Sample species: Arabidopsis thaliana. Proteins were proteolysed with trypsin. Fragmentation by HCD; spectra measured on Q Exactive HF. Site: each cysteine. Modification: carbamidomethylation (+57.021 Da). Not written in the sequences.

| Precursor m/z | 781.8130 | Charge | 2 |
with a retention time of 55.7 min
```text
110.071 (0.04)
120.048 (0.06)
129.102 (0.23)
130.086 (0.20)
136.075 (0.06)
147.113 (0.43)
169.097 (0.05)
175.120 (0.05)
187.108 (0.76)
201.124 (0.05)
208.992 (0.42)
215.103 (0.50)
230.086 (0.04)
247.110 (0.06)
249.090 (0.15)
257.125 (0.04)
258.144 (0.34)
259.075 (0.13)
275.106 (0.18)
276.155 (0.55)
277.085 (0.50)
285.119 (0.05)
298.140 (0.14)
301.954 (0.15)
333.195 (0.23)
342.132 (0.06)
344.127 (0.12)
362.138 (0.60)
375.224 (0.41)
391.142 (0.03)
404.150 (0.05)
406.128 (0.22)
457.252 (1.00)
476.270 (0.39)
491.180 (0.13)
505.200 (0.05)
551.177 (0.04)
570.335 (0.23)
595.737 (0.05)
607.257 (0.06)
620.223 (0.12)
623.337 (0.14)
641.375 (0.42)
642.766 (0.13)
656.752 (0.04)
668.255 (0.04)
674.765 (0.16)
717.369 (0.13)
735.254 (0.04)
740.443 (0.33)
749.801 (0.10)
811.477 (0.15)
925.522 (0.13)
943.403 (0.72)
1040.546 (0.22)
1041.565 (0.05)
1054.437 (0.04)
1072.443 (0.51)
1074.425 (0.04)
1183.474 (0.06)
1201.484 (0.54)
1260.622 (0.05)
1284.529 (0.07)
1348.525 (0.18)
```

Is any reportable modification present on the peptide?
Affirmative: oxidation on M3.

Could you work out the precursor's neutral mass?
Subtract 1.00728 from the m/z and multiply the result by 2: 1561.611 Da.

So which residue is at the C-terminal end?
Lysine, symbol K.

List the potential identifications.
DVM[+15.9949]EECCFTVEK
Match probability: 99%
Not ruled out: none

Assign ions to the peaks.
187.108 is a2, 943.403 is y7, 362.138 is b3, 276.155 is y2, 1201.484 is y9, 1072.443 is y8, 215.103 is b2, 277.085 is M[+15.9949]E internal, 147.113 is y1, 375.224 is y3, 476.270 is y4, 258.144 is y2-H2O, 129.102 is y1-H2O, 406.128 is M[+15.9949]EE internal, 130.086 is y1-NH3, 1348.525 is y10, 674.765 is y10++, 249.090 is M[+15.9949]E-CO internal, 298.140 is b3-CH4SO, 623.337 is y5, 491.180 is b4, 259.075 is M[+15.9949]E-H2O internal, 642.766 is y10-CH4SO++, 344.127 is b3-H2O, 620.223 is b5, 1284.529 is y10-CH4SO, 1183.474 is y9-H2O, 247.110 is VM[+15.9949] internal, 201.124 is TV internal, 1054.437 is y8-H2O

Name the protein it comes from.
Auxin-responsive GH3 family protein (AN1_LOCUS22101, A0A654G0U6), residues 498 to 509; the same sequence is also encoded elsewhere (other genes: 1).